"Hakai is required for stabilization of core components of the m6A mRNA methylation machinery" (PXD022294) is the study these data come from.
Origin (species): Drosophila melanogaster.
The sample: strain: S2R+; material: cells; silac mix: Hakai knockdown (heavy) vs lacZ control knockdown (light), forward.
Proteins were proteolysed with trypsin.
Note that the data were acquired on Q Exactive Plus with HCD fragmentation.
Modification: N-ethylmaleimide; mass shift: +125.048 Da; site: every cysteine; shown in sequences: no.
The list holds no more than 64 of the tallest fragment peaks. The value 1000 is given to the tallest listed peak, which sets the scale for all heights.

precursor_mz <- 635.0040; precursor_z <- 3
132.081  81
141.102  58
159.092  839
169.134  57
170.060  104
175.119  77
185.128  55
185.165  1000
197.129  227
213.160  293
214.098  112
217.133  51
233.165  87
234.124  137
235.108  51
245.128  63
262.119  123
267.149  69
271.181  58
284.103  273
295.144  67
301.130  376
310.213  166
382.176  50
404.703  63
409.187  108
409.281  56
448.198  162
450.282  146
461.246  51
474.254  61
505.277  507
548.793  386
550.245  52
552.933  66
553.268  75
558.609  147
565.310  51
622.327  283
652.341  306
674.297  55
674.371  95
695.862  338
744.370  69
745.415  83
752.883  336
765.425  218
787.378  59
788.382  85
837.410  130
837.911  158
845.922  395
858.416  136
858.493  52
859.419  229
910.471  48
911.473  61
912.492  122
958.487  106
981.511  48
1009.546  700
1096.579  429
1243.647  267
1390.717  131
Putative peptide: VIWNFFSPFISDKFR
Estimated confidence: secure, 99%
Calculated monoisotopic mass: 1901.9828 Da
Mass error: +3.8 ppm
Share of listed intensity explained: 74%
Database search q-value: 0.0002
From protein: Rho GTPase-activating protein 68F (RhoGAP68F, Q9VTU3)
Organism: Drosophila melanogaster
Measured neutral mass: 1901.990 Da
Order not shown by the fragments: V1-I2, K13-F14
Marked peaks:
imm. W 159.092
y1 175.119
a2 185.165
b2 213.160
y3-NH3(2+) 217.133
internal NF-CO 234.124
internal FS 235.108
internal PF 245.128
internal NF 262.119
internal FF-CO 267.149
internal FF 295.144
internal WN 301.130
internal FFS 382.176
internal NFF 409.187
internal WNF 448.198
y3 450.282
y8(2+) 505.277
y9(2+) 548.793
y4 565.310
y10(2+) 622.327
y5 652.341
y11(2+) 695.862
y12-NH3(2+) 744.370
y12(2+) 752.883
y6 765.425
y13-NH3(2+) 837.410
y13-NH3(2+) M+1 837.911
y13(2+) 845.922
y7 912.492
y8 1009.546
y9 1096.579
y10 1243.647
y11 1390.717